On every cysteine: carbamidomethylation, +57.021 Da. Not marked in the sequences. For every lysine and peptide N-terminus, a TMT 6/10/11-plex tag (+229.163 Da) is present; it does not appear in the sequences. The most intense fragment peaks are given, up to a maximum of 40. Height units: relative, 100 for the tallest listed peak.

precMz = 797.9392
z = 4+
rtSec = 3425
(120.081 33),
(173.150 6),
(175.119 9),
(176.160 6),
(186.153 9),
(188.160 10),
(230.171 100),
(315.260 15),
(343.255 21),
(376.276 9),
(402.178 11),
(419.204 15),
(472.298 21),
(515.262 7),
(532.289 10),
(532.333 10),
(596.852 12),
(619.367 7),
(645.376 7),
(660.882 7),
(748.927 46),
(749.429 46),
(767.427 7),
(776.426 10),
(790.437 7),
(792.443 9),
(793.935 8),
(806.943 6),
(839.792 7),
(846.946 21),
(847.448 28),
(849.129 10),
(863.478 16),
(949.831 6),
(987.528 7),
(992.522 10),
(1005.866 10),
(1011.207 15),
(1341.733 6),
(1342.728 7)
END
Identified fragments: 175.119: y1 +R, 419.204: y3 +FD[Dehydrated], 532.289: y4 +L, 645.376: y5 +L, 792.443: y6 +F, 863.478: y7 +A, 992.522: y8 +E, 748.927: y10²⁺ +FK, 343.255: b1 +I, 472.298: b2 +E, 619.367: b3 +F, 532.333: b5²⁺ +SK, 596.852: b6²⁺ +E, 660.882: b7²⁺ +Q, 846.946: b10²⁺ +QED, 402.178: y3-NH3, 515.262: y4-NH3, 315.260: a1, 120.081: F immonium, 230.171: tag ion, 749.429: y10²⁺ isotope, 847.448: b10²⁺ isotope
Likeliest peptide: IEFSKEQQEDFKEAFLLFD[Dehydrated]R (0.90)
Modifications: dehydration on D19 | Molecular formula: C140[13C]12H229N30[15N]3O41 | Precursor mass error: +3.6 ppm | Explained intensity: 76% | Backbone bonds with an ion: 14 of 19 | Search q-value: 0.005 | Protein match: Myosin light chain 1/3, skeletal muscle isoform (Myl1, P05977) | Protein positions: 39-58 | Organism: Mus musculus | Residues the ladder does not order: S4-K5, Q8-D10, F11-K12, F18-D19

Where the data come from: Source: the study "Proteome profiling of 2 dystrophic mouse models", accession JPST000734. Derived from Mus musculus. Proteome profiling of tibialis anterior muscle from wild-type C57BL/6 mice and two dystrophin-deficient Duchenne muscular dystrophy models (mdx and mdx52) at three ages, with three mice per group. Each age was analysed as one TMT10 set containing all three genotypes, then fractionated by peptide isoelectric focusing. Sample conditions: strain: C57BL/6 background; material: tibialis anterior muscle; health: mixed: healthy and Duchenne muscular dystrophy models; multiplexed genotypes: wild type, mdx, mdx52 (3 mice each); fraction: IEF fraction 41. Protein cleavage by trypsin. The mass spectrometer used was Q Exactive, with HCD as the fragmentation method.